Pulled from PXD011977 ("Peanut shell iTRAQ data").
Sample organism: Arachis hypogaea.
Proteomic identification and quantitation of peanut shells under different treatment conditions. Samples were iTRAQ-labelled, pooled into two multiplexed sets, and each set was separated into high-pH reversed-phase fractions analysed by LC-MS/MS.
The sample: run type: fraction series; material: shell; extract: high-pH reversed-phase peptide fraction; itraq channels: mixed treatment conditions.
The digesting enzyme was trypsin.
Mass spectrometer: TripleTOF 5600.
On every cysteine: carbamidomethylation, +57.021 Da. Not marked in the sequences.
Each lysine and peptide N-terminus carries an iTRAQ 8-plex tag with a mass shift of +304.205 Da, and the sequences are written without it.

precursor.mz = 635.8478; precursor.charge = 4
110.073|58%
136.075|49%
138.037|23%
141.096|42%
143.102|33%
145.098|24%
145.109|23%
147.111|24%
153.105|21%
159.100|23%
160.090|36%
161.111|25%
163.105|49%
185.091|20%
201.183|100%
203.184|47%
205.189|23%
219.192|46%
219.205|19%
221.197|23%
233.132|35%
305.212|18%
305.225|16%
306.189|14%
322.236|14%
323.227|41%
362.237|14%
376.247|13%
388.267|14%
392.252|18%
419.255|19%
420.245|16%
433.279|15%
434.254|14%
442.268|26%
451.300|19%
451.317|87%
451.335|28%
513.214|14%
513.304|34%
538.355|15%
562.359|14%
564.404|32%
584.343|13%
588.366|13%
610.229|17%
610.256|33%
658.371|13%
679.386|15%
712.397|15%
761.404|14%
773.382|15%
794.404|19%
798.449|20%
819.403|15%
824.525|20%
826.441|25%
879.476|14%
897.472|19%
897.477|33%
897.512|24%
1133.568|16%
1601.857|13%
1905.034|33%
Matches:
- HAAQNAPLPPDGQDPYIK - 99%
Modifications: only the fixed ones; Elemental formula: C100[13C]14H178N30[15N]2O33; Explained intensity: 27%; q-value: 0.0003; Precursor neutral mass: 2539.362 Da; Stretches of unproven order: P7-D14, P15-Y16
Labelled peaks: y1 at 451.317 | immonium H at 110.073 | immonium Y at 136.075 | b2 at 513.304 | b6 at 897.477 | y2 at 564.404 | b1 at 442.268 | b5 at 826.441 | y4 at 824.525 | a5 at 798.449 | whole tag at 305.212 | b4 at 712.397 | b6-H2O at 879.476 | b3 at 584.343